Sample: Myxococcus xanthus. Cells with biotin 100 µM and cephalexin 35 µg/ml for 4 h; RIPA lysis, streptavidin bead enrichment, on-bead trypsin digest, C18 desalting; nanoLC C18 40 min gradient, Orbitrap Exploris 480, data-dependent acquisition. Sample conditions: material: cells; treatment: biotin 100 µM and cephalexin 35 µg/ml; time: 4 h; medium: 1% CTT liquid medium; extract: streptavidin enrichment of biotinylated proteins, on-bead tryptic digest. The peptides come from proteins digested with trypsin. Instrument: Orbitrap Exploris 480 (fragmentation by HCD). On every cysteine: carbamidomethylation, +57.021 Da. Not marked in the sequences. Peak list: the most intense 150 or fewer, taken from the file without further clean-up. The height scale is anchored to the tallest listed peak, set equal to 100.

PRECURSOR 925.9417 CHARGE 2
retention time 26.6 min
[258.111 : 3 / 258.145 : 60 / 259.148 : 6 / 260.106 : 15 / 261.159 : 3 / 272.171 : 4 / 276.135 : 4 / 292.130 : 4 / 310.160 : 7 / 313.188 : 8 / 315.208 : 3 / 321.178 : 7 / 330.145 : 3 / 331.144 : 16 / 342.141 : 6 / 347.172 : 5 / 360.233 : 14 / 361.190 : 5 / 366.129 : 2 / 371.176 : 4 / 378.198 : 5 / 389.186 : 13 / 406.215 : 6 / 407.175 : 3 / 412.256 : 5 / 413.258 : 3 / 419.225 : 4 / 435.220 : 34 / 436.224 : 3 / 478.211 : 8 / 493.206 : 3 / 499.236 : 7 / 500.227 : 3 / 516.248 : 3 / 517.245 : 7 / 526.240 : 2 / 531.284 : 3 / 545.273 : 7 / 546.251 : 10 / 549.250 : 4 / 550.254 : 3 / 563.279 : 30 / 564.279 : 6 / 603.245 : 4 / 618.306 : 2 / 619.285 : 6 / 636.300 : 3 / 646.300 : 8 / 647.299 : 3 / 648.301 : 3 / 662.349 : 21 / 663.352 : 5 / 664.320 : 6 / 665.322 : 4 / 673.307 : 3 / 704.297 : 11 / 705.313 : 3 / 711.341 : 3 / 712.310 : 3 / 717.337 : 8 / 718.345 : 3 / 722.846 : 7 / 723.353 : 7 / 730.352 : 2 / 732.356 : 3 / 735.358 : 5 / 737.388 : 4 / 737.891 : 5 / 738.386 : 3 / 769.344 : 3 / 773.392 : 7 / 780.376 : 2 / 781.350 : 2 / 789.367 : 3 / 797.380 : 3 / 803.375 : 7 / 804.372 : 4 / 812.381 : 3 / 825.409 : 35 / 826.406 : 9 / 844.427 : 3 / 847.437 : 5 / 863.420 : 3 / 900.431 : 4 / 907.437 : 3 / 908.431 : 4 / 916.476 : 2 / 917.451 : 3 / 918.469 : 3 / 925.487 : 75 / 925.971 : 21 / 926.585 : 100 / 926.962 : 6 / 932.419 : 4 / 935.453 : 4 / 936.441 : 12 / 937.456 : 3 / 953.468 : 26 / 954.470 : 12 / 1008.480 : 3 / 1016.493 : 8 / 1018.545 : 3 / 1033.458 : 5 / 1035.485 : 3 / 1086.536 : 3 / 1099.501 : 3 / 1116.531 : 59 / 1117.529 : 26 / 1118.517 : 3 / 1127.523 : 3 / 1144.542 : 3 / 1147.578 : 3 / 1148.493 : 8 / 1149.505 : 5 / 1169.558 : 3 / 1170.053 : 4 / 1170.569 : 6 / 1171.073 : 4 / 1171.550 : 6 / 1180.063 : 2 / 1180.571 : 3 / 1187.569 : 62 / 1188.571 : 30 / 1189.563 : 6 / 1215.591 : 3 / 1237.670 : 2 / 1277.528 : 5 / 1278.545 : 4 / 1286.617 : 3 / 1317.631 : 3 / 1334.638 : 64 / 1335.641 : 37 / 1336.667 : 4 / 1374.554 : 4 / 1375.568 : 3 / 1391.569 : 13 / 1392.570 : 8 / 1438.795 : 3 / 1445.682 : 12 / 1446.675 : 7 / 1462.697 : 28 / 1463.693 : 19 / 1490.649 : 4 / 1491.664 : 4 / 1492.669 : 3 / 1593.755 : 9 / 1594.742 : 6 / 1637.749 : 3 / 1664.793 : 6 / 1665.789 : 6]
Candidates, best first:
* SVAMQFAYQYVQGGSSK (confidence 0.99)
Precursor error: +1.1 ppm
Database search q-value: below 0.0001
Protein's organism: Myxococcus xanthus
Neutral mass: 1849.869 Da
Identified fragments:
258.145	b3
259.148	b3 iso1
260.106	internal-MQ
276.135	internal-QF
292.130	internal-YQ
321.178	y3
331.144	internal-AMQ
347.172	internal-QFA
361.190	a4
371.176	b4-H2O
378.198	y4
389.186	b4
407.175	internal-MQF
435.220	y5
436.224	y5 iso1
478.211	internal-AMQF
499.236	b5-H2O
517.245	b5
545.273	y6-H2O
546.251	y6-NH3
563.279	y6
564.279	y6 iso1
646.300	b6-H2O
647.299	b6-H2O iso1
662.349	y7
663.352	y7 iso1
664.320	b6
665.322	b6 iso1
717.337	b7-H2O
718.345	b7-H2O iso1
722.846	y13-H2O++
723.353	y13-H2O++ iso1
735.358	b7
797.380	y14++
825.409	y8
826.406	y8 iso1
935.453	y9-H2O
936.441	y9-NH3
953.468	y9
954.470	y9 iso1
1099.501	y10-NH3
1116.531	y10
1117.529	y10 iso1
1169.558	y11-H2O
1187.569	y11
1188.571	y11 iso1
1334.638	y12
1335.641	y12 iso1
1445.682	y13-NH3
1446.675	y13-NH3 iso1
1462.697	y13
1463.693	y13 iso1
1593.755	y14
1664.793	y15
1665.789	y15 iso1